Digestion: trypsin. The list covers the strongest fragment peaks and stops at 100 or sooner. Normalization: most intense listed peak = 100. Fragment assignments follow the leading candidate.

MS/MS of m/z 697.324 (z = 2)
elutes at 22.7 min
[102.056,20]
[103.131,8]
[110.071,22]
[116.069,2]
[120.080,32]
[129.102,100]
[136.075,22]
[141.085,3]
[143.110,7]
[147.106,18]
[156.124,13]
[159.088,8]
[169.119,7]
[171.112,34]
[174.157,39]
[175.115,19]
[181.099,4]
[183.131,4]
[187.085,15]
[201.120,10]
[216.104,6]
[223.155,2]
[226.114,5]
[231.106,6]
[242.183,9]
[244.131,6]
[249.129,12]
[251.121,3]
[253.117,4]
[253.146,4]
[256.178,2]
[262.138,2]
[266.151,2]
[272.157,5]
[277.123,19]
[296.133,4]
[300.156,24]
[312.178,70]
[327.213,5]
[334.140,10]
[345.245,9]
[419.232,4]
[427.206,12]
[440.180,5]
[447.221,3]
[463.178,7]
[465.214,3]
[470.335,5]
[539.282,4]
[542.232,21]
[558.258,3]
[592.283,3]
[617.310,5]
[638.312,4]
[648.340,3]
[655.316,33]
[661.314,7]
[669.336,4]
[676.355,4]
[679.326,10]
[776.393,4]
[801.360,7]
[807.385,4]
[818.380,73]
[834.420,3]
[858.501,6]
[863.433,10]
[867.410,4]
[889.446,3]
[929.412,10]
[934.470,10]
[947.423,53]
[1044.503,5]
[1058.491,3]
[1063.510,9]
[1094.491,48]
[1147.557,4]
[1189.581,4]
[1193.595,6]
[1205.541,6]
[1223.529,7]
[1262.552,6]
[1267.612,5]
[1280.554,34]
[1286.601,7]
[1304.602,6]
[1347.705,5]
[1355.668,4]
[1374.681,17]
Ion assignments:
818.380 → y(6)
312.178 → y(2)
947.423 → y(7)
1094.491 → y(8)
171.112 → b(2)
1280.554 → y(10)
655.316 → y(5)
120.080 → immonium F
300.156 → b(3)
110.071 → immonium H
136.075 → immonium Y
542.232 → y(4)
102.056 → immonium E
427.206 → y(3)
334.140 → int. GEF
929.412 → y(7)-H2O
1223.529 → y(9)
801.360 → y(6)-NH3
1262.552 → y(10)-H2O
440.180 → int. FEY
419.232 → a(4)
447.221 → b(4)
465.214 → y(7)-H2O++
558.258 → b(5)-H2O
Suggested sequence: IGEFEYIDDHR - secure
Modified residues: none
Neutral mass: 1392.633 Da
Termini: one end was not made by the enzyme